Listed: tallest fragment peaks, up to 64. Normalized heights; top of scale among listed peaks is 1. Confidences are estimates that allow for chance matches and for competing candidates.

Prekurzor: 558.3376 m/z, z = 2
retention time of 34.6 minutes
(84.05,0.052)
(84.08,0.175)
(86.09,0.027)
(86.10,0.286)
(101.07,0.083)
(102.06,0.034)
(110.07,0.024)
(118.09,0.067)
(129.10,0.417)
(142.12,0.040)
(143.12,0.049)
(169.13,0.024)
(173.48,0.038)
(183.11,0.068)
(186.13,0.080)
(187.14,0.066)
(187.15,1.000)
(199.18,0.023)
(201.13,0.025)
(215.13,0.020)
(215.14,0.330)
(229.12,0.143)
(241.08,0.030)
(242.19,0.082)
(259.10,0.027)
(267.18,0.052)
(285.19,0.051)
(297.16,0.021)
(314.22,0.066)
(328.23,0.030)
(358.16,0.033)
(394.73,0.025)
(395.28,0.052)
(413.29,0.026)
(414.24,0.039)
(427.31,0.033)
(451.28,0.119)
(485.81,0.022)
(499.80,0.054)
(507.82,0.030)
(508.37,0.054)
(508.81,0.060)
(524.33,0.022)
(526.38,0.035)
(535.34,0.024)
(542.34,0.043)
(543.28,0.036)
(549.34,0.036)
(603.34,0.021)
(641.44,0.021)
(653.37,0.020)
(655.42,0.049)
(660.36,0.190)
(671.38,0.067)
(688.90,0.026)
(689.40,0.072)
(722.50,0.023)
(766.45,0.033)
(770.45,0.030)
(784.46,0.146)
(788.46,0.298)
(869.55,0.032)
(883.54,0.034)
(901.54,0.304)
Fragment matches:
118.09  y1 +V
603.34  y5
660.36  y6 +G
788.46  y7 +K
394.73  y7(2+)
901.54  y8 +I
451.28  y8(2+)
507.82  y9(2+) +I
215.14  b2 +TI
328.23  b3 +I
641.44  b6 +KGK
869.55  b8 +VE
499.80  b9(2+) +E
229.12  y2-18
358.16  y3-18
770.45  y7-18
883.54  y8-18
722.50  b7-18
187.15  a2
549.34  p-18(2+)
186.13  int. KG
241.08  int. EE-18
242.19  int. IK
259.10  int. EE
285.19  int. GKV
314.22  int. KGK
413.29  int. KGKV
414.24  int. GKVE
427.31  int. IKGK
84.05  immonium E-18
84.08  immonium K-17
86.10  immonium L/I
102.06  immonium E
Proposed sequence: TIIKGKVEEV
ID confidence: 99%
Modifications: none | Chemical formula: C50H90N12O16 | Precursor mass error: +0.8 ppm | Intensity explained: 69% | Source protein: Protein arginine N-methyltransferase 1 (PRMT1, Q99873) | Protein positions: 140-149 | Species: Homo sapiens | Measured neutral mass: 1114.661 Da

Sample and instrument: The biological source of the sample is Homo sapiens. The sample: run type: fraction series; strain: SK-N-MC expressing HLA-A*02:01; material: cells; health: Ewing sarcoma; treatment: interferon gamma; dose: 100 IU/mL; time: 24 h; extract: HLA class I peptides (bb7.2 immunoprecipitation); fraction: 4. No digest: the peptides were measured without adding a protease. Fragmentation by HCD; spectra measured on Orbitrap Fusion.